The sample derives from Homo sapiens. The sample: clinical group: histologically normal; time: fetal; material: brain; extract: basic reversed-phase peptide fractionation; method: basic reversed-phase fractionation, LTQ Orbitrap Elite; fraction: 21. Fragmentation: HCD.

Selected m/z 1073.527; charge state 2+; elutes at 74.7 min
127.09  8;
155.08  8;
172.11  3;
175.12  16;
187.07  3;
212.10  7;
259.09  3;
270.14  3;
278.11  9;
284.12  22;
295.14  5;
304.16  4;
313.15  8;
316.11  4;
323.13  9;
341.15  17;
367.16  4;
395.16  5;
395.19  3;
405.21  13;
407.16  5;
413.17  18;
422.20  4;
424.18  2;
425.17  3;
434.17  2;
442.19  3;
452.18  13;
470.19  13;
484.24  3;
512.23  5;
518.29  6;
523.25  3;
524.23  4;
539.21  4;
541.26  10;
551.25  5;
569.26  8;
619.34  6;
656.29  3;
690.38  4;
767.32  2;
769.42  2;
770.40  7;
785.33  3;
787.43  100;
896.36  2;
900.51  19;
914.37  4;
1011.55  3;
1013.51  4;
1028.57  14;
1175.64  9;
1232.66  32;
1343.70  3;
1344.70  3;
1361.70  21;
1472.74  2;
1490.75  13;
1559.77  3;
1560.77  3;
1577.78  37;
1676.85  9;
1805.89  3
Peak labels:
- 127.09: a2+
- 155.08: b2+
- 175.12: y1+
- 187.07: int(GE)
- 212.10: b3+
- 259.09: int(EE)
- 270.14: int(PAT)
- 284.12: int(PGE)
- 304.16: y2+
- 313.15: a4+
- 316.11: int(GEE)
- 323.13: b4-H2O+
- 341.15: b4+
- 405.21: y3+
- 413.17: int(PGEE)
- 442.19: a5+
- 452.18: b5-H2O+
- 470.19: b5+
- 512.23: int(PGEEV)
- 518.29: y4+
- 541.26: a6+
- 551.25: b6-H2O+
- 569.26: b6+
- 619.34: y5+
- 656.29: b7+
- 690.38: y6+
- 767.32: b8-H2O+
- 769.42: y7-H2O+
- 770.40: y7-NH3+
- 785.33: b8+
- 787.43: y7+
- 896.36: b9-H2O+
- 900.51: y8+
- 914.37: b9+
- 1011.55: y9-NH3+
- 1028.57: y9+
- 1175.64: y10+
- 1232.66: y11+
- 1343.70: y12-H2O+
- 1344.70: y12-H2O+ iso1
- 1361.70: y12+
- 1472.74: y13-H2O+
- 1490.75: y13+
- 1559.77: y14-H2O+
- 1560.77: y14-NH3+
- 1577.78: y14+
- 1676.85: y15+
- 1805.89: y16+
Potential peptides:
1. GPGEEVSEEGFQIPATITER (fairly confident, 90%)
Modifications: none
Calculated monoisotopic mass: 2145.0226 Da
Explained intensity: 89%
Protein match: Serine/threonine-protein kinase DCLK1 (DCLK1, O15075)
Position in protein: 370-389
Species: Homo sapiens
Order taken from the database: G1-P2